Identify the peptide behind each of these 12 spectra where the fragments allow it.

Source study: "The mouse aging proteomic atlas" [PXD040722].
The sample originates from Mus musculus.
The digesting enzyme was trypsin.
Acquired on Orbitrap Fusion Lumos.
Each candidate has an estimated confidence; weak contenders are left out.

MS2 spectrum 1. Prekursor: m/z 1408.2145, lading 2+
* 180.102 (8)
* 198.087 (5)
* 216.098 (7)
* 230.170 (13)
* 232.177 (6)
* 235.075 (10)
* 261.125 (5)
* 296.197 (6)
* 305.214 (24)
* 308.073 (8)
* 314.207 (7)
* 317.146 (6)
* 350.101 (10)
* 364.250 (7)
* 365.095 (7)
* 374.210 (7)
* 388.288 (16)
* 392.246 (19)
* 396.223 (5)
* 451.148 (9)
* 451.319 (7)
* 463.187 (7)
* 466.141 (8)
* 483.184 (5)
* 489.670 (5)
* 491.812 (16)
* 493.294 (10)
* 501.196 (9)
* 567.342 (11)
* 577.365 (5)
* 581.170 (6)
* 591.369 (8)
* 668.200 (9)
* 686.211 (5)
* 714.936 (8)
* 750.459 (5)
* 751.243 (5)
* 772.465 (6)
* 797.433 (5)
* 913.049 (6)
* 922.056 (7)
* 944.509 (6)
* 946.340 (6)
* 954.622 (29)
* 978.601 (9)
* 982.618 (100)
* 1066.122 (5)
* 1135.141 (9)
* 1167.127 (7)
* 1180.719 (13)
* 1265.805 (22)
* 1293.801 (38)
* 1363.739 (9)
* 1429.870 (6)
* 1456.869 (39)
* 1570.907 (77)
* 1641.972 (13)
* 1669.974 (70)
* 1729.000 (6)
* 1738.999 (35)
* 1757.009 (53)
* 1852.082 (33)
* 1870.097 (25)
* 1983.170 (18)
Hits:
- [+304.2071]-STGK[+304.2071]PTLYNVSLIM[+15.9949]SDTGGTC[+45.9877], probability 90%
Observed mass: 2814.414 Da
Ion assignments: y7 686.211; y9 946.340; b1 392.246; b2 493.294; b4 982.618; b6 1180.719; b7 1293.801; b8 1456.869; b9 1570.907; b10 1669.974; b11 1757.009; b12 1870.097; b13 1983.170; y3-H2O 308.073; y4-H2O 365.095; y5-H2O 466.141; y6-H2O 581.170; y7-H2O 668.200; b11-H2O 1738.999; b12-H2O 1852.082; a1 364.250; a4 954.622; a7 1265.805; a10 1641.972; int(TGG-H2O) 198.087; int(TGG) 216.098; int(M[+15.9949]S) 235.075; int(IM[+15.9949]) 261.125; int(SLI-H2O) 296.197; int(SLI) 314.207; int(TGGT) 317.146; int(M[+15.9949]SD) 350.101; int(LIM[+15.9949]) 374.210; int(M[+15.9949]SDT) 451.148; int(IM[+15.9949]SD) 463.187; cleaved tag 305.214

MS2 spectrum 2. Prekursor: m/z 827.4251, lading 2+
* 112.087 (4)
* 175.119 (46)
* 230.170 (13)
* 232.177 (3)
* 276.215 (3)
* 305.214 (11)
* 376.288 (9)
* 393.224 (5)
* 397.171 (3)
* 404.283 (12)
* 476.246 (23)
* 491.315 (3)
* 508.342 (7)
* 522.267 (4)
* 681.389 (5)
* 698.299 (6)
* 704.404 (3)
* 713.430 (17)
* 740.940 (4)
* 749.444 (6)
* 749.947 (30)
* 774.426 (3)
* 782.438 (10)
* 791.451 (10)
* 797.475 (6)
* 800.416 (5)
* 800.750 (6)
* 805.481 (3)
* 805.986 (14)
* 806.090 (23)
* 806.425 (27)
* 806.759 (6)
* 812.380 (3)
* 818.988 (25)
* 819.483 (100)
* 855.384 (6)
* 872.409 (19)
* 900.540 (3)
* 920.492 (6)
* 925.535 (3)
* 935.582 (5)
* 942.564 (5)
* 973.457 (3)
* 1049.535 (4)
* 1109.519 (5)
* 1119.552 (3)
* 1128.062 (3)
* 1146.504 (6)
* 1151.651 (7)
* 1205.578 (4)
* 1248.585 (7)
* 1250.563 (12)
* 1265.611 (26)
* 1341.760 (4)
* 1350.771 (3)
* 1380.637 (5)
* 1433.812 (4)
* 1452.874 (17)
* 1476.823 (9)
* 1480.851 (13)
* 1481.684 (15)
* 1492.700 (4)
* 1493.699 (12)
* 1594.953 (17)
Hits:
- (tmtpro)-VSW(kyn)TPPSDSVDR, probability 90%
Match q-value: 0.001; Observed mass: 1652.836 Da
Ion assignments: y1 175.119; y4 476.246; y8 872.409; y9 973.457; y11 1250.563; b1 404.283; b2 491.315; b3 681.389; b4 782.438; y8-NH3 855.384; y10-NH3 1146.504; a1 376.288; int(PPSD) 397.171; imm. R-NH3 112.087; cleaved tag 305.214

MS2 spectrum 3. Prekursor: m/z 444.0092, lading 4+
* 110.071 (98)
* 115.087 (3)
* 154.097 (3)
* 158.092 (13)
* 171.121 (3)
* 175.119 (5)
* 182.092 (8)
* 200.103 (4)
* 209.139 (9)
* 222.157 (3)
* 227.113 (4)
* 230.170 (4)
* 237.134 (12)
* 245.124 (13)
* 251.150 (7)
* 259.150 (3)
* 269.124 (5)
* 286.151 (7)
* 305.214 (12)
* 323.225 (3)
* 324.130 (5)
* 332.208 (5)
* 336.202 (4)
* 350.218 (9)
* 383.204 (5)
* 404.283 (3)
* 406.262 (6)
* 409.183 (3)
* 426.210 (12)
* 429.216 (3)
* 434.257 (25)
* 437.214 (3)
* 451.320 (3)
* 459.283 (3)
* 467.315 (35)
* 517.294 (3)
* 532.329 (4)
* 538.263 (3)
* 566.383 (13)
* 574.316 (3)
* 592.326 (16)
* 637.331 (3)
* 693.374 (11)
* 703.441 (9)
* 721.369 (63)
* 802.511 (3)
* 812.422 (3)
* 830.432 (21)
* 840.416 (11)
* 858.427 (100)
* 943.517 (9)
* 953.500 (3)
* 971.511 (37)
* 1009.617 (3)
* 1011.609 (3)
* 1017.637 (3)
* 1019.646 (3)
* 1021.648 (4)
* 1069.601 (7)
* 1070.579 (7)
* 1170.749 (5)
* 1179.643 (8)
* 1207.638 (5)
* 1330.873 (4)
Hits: no peptide assigned
Observed mass: 1772.008 Da

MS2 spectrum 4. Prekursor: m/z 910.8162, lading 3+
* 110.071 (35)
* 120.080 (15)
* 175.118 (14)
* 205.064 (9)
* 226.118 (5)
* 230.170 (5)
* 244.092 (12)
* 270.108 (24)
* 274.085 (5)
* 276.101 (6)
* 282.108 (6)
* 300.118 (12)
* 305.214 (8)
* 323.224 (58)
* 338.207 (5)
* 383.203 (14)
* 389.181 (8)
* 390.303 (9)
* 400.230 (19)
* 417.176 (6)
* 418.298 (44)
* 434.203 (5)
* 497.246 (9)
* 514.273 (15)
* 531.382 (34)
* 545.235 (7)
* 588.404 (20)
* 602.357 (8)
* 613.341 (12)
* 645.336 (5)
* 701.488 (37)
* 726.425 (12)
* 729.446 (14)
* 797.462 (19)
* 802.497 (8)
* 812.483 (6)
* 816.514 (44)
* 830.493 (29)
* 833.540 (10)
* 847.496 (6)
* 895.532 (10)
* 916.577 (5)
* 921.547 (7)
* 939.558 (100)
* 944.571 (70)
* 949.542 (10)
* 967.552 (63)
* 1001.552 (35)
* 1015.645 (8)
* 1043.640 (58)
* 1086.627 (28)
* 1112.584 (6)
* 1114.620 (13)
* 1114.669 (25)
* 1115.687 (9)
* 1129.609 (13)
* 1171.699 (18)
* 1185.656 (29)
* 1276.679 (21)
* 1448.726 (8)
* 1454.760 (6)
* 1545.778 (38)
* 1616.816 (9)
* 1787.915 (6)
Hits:
- (tmtpro)-Q(-nh3)LISTHFAPGDFQGFALVNPQR, probability 60%
- (tmtpro)-LQ(-nh3)ISTHFAPGDFQGFALVNPQR, probability 5%
Two adjacent residues could be the other way round.
Observed mass: 2729.427 Da
Ion assignments (top candidate): y1 175.118; y3 400.230; y4 514.273; y5 613.341; y6 726.425; y7 797.462; y9 1001.552; y10 1129.609; y11 1276.679; y13 1448.726; y14 1545.778; y15 1616.816; b4 729.446; b5 830.493; b6 967.552; b7 1114.620; b8 1185.656; b11 1454.760; y3-NH3 383.203; y4-NH3 497.246; y10-NH3 1112.584; b5-H2O 812.483; b6-H2O 949.542; a5 802.497; a6 939.558; a7 1086.627; int(APG) 226.118; int(PGD) 270.108; int(PGDF) 417.176; int(PGDFQ) 545.235; imm. H 110.071; imm. F 120.080; cleaved tag 305.214

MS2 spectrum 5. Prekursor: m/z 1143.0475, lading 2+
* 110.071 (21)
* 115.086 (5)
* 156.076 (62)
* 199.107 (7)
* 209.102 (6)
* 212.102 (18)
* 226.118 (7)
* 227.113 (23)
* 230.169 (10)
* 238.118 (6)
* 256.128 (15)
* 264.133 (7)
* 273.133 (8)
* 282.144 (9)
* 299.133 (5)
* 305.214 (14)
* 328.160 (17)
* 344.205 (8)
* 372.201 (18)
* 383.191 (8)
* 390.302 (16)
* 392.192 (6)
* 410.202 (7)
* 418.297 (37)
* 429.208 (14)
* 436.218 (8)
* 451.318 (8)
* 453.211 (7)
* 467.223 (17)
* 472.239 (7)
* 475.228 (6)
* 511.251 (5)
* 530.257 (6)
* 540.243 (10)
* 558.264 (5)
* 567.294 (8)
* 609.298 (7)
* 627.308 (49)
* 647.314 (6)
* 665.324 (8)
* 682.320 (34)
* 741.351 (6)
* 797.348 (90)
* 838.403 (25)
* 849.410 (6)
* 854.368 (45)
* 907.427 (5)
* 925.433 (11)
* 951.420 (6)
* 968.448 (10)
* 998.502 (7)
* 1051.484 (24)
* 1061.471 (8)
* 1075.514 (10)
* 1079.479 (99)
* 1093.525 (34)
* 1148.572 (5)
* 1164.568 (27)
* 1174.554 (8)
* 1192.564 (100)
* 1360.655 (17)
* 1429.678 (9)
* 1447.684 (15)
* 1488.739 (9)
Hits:
- [+304.2071]-LC[+45.9877]DDGPQLPASPNPTTTAH, probability 90%
Observed mass: 2284.080 Da
Ion assignments: y1 156.076; y2 227.113; y3 328.160; y4 429.208; y5 530.257; y6 627.308; y7 741.351; y8 838.403; y9 925.433; y11 1093.525; y15 1488.739; b1 418.297; b2 567.294; b3 682.320; b4 797.348; b5 854.368; b6 951.420; b7 1079.479; b8 1192.564; b10 1360.655; b11 1447.684; y2-H2O 209.102; y6-H2O 609.298; y9-H2O 907.427; y11-H2O 1075.514; b7-H2O 1061.471; b8-H2O 1174.554; b11-H2O 1429.678; a1 390.302; a7 1051.484; a8 1164.568; int(PT) 199.107; int(PN) 212.102; int(PQ) 226.118; int(PAS-H2O) 238.118; int(PAS) 256.128; int(SPN) 299.133; int(PNPT) 410.202; int(PASPN) 467.223; int(PTTTA) 472.239; int(PNPTT) 511.251; imm. H 110.071; cleaved tag 305.214

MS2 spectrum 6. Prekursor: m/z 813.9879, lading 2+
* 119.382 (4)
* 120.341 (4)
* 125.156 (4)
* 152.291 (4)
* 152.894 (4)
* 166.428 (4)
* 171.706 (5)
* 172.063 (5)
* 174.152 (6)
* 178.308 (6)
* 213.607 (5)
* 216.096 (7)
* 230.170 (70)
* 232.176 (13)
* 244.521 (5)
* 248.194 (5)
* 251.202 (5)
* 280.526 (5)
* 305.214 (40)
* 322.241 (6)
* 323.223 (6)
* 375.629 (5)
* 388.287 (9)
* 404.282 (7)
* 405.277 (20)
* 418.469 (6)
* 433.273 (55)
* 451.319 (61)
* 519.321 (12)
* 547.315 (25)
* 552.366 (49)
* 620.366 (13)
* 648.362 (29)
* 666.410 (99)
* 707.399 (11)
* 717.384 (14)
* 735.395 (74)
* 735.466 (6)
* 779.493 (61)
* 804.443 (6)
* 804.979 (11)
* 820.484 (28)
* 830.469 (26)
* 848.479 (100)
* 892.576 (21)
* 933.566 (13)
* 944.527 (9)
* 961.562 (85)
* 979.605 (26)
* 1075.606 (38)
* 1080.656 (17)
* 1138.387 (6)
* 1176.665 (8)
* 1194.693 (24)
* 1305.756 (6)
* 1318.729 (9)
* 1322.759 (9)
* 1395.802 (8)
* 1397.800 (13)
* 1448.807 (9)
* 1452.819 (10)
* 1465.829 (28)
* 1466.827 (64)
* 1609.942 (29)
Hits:
- (tmtpro)-QNTSLINTK(tmtpro), probability 99%
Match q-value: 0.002; Observed mass: 1625.961 Da
Ion assignments: y1 451.319; y2 552.366; y3 666.410; y4 779.493; y5 892.576; y6 979.605; y7 1080.656; y8 1194.693; b1 433.273; b2 547.315; b3 648.362; b4 735.395; b5 848.479; b6 961.562; b7 1075.606; b4-H2O 717.384; b5-H2O 830.469; b6-NH3 944.527; a1 405.277; a2 519.321; a3 620.366; a4 707.399; a5 820.484; a6 933.566; prec-H2O^2 804.979; int(NT) 216.096; cleaved tag 305.214

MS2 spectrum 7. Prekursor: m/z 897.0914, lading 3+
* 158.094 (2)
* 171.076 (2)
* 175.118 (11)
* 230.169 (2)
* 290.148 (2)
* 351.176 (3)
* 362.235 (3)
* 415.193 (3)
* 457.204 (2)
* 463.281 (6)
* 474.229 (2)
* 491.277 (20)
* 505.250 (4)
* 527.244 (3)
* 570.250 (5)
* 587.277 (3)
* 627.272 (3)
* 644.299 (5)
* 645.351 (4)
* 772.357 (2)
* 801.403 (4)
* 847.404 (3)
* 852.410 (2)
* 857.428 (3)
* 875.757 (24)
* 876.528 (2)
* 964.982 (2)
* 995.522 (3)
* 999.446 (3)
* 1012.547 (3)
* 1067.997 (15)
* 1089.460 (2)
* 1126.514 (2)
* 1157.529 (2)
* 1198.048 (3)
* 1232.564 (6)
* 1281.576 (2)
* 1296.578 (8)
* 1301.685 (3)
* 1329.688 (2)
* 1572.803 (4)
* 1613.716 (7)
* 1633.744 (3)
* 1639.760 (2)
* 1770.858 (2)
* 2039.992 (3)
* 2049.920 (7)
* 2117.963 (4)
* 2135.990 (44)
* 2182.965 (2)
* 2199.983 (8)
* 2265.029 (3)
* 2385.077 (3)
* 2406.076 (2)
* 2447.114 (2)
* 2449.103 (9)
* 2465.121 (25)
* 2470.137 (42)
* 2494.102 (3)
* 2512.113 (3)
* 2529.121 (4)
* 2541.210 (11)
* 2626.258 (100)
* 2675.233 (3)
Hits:
- (tmtpro)-GEPGPGGRP(ox)GFP(ox)GTP(ox)GM(ox)QGP(ox)P(ox)GER, probability 70%
Observed mass: 2688.252 Da
Ion assignments: y1 175.118; y4 474.229; y5 587.277; y6 644.299; y7 772.357; y10 1089.460; b1 362.235; b2 491.277; b4 645.351; b8 1012.547; b11 1329.688; b15^2 857.428; b16 1770.858; y1-NH3 158.094; y4-NH3 457.204; y5-NH3 570.250; y6-NH3 627.272; y11-CH4SO 1126.514; y13-CH4SO 1296.578; y16-CH4SO 1613.716; b8-NH3 995.522; a2 463.281; a11 1301.685; prec-CH4SO^3 875.757

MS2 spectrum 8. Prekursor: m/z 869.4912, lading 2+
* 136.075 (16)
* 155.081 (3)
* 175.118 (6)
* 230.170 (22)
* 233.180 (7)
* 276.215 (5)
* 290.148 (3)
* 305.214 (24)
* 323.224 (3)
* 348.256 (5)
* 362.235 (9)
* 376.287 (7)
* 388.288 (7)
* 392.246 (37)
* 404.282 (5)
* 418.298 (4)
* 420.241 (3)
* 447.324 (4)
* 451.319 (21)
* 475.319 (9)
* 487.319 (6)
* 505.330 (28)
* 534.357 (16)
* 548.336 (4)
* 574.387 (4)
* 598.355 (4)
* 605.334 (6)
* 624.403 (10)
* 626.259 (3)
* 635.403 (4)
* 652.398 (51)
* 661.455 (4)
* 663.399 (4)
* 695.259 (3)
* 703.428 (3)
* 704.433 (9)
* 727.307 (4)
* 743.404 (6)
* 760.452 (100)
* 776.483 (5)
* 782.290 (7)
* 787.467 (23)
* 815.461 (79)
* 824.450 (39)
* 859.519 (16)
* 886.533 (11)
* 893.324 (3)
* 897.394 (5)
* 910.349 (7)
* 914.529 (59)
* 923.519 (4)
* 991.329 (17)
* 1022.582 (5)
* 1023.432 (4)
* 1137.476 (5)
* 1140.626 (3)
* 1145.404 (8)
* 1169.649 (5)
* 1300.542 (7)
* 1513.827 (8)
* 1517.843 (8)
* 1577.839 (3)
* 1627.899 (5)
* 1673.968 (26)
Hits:
- (tmtpro)-SIFYVPEM(ox)K(tmtpro), probability 99%
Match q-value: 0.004; Observed mass: 1736.968 Da
Ion assignments: y1 451.319; y2 598.355; y4 824.450; y5 923.519; b1 392.246; b2 505.330; b3 652.398; b4 815.461; b5 914.529; b7 1140.626; y2-CH4SO 534.357; y3-CH4SO 663.399; y4-CH4SO 760.452; y5-CH4SO 859.519; y6-CH4SO 1022.582; y7-CH4SO 1169.649; b2-H2O 487.319; a3 624.403; a4 787.467; a5 886.533; imm. Y 136.075; cleaved tag 305.214

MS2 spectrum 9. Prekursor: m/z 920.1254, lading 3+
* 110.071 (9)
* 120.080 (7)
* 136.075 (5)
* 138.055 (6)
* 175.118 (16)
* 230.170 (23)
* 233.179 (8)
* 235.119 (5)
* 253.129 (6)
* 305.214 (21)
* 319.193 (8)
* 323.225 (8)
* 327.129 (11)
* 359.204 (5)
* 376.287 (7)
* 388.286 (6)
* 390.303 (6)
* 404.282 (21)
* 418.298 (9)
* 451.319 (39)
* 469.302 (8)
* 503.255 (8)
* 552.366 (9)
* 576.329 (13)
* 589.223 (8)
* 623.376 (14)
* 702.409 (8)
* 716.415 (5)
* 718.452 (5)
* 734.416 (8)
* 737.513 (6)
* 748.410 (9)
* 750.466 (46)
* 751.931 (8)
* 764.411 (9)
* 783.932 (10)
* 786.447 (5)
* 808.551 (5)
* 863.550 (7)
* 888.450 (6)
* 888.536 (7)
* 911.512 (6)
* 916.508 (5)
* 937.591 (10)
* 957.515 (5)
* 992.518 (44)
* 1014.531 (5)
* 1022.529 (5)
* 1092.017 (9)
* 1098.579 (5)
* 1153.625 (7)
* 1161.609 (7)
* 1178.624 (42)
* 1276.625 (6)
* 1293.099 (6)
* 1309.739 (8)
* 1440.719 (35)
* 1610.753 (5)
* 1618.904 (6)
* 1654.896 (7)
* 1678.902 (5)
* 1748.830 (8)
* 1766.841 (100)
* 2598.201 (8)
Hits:
- (tmtpro)-VGDTSLDPNDFDFTVTGR(me)GSPSR, probability 35%
Observed mass: 2757.354 Da
Ion assignments: y1 175.118; y3 359.204; y5 503.255; y11 1178.624; y13 1440.719; y16 1766.841; y20^2 1092.017; b1 404.282; b3 576.329; b5 764.411; b7 992.518; y10-NH3 1014.531; y12-NH3 1276.625; y16-H2O 1748.830; a1 376.287; int(DPN) 327.129; int(PNDFD) 589.223; imm. F 120.080; cleaved tag 305.214

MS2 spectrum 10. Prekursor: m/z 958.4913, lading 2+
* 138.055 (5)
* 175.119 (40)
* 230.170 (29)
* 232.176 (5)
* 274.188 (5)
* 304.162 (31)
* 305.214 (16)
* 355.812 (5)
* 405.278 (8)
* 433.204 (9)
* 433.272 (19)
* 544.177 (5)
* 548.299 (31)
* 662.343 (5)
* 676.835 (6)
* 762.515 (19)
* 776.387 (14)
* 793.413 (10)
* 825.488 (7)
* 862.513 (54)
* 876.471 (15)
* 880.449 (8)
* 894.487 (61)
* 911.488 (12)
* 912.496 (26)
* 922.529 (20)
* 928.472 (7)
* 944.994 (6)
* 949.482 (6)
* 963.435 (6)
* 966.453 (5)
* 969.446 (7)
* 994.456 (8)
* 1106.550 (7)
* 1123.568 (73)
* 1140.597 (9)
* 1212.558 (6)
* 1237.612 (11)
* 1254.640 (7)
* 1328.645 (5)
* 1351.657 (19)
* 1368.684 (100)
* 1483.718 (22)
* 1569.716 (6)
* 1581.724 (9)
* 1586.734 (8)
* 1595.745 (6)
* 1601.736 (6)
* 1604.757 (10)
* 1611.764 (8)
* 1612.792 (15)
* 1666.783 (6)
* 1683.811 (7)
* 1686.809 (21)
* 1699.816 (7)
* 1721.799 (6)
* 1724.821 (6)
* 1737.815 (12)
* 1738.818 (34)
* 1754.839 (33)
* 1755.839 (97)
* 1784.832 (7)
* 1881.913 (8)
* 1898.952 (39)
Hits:
- (tmtpro)-QDNNW(diox)GK(tmtpro)EER, probability 90%
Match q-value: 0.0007; Observed mass: 1914.968 Da
Ion assignments: y1 175.119; y2 304.162; y3 433.204; y5 922.529; y6 1140.597; y7 1254.640; y8 1368.684; y9 1483.718; b1 433.272; b2 548.299; b3 662.343; b4 776.387; b5 994.456; y6-NH3 1123.568; y7-NH3 1237.612; y8-NH3 1351.657; a1 405.278; a5 966.453; prec-H2O^2 949.482; cleaved tag 305.214

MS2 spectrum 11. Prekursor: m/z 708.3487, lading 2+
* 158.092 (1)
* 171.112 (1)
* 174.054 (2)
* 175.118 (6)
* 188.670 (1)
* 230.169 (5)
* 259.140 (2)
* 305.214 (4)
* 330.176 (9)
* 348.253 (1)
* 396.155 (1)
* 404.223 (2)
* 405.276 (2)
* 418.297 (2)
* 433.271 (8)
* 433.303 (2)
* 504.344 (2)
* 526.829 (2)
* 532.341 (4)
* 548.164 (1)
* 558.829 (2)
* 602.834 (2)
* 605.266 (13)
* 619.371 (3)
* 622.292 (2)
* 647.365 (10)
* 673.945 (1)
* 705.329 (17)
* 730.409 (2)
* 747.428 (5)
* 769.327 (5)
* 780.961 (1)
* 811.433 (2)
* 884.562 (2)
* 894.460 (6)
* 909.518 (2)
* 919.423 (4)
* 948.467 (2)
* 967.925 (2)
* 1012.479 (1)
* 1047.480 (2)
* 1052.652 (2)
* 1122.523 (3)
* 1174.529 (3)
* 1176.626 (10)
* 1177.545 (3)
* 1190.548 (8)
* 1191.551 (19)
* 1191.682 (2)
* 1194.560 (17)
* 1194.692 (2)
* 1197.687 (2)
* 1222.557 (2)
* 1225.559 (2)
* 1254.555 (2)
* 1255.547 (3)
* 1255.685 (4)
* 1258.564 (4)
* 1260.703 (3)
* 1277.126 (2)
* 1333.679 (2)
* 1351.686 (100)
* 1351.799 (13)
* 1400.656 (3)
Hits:
- (tmtpro)-QVDM(ox)W(diox)QTR, probability 90%
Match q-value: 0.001; Observed mass: 1414.683 Da
Ion assignments: y1 175.118; y3 404.223; y4 622.292; y5 769.327; b1 433.271; b2 532.341; b3 647.365; y1-NH3 158.092; y2-NH3 259.140; y4-NH3 605.266; y5-CH4SO 705.329; y7-CH4SO 919.423; b5-CH4SO 948.467; b6-H2O 1122.523; a1 405.276; a2 504.344; a3 619.371; cleaved tag 305.214

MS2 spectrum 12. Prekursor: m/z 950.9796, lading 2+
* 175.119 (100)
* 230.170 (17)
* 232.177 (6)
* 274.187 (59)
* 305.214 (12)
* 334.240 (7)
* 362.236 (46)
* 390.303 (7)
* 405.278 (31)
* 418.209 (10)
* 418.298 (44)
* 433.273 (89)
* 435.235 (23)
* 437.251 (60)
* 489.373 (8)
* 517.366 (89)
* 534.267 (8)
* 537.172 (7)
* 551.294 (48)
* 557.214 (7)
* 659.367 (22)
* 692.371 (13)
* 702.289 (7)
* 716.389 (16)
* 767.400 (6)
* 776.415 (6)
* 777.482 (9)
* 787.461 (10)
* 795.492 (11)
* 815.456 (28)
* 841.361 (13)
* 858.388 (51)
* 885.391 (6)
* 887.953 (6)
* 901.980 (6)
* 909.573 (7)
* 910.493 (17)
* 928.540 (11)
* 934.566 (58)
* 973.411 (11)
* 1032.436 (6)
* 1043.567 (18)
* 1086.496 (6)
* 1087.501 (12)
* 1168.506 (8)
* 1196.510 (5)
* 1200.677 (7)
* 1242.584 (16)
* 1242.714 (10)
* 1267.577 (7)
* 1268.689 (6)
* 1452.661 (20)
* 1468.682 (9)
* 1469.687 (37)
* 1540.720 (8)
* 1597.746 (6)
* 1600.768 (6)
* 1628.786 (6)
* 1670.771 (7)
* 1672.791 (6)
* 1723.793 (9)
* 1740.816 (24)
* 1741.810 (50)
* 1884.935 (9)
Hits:
- [+304.2071]-GAPEGVIDRC[+47.9847]NYVR, probability 40%
Observed mass: 1899.945 Da
Ion assignments: y1 175.119; y2 274.187; y3 437.251; y4 551.294; y5 702.289; y6 858.388; y7 973.411; y8 1086.496; y10 1242.584; y12 1468.682; b1 362.236; b2 433.273; b4 659.367; b5 716.389; b6 815.456; b7 928.540; b8 1043.567; y4-NH3 534.267; y6-NH3 841.361; a1 334.240; a2 405.278; a6 787.461; int(DRC[+47.9847]N) 537.172; cleaved tag 305.214